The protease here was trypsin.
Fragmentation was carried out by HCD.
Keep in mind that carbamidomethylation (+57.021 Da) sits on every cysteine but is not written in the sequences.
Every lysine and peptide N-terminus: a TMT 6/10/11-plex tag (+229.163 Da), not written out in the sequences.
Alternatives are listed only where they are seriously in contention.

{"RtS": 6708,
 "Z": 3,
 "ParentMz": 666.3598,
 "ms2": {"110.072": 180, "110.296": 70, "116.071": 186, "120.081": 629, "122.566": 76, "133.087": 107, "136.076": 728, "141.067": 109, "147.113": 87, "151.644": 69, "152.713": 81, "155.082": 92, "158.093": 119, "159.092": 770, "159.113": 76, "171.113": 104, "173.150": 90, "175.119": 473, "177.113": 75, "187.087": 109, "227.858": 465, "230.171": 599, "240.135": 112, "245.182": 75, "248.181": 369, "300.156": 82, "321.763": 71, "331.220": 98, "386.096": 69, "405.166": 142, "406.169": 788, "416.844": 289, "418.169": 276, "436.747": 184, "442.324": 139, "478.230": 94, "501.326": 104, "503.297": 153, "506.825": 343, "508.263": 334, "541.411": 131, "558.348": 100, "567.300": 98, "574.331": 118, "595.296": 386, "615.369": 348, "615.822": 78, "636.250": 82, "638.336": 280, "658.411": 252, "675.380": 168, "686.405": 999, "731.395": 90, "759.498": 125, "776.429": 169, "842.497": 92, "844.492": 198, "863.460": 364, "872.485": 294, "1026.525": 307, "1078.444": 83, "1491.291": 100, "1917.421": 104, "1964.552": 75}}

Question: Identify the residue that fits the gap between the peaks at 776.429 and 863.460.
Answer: A gap of 87.031 fits serine (S), residue mass 87.032.

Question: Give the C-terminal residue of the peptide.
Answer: Arginine, written R.

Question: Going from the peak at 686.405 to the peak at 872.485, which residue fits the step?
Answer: The step is 186.080; tryptophan (W) has residue mass 186.079 and matches it.

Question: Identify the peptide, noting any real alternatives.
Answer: TVAGGAWVYSTTAAASVR, 0.99

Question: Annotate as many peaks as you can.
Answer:
686.405	b6
159.092	imm. W
136.076	imm. Y
230.171	whole tag
175.119	y1
863.460	y9
615.369	b5
1026.525	y10
872.485	b7
658.411	a6
844.492	a7
776.429	y8
675.380	y7
503.297	y5
158.093	y1-NH3
574.331	y6
501.326	b3
558.348	b4
331.220	b1

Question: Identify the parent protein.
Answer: Large ribosomal subunit protein eL43 (RpL37A, Q9VMU4), residues 63 to 80.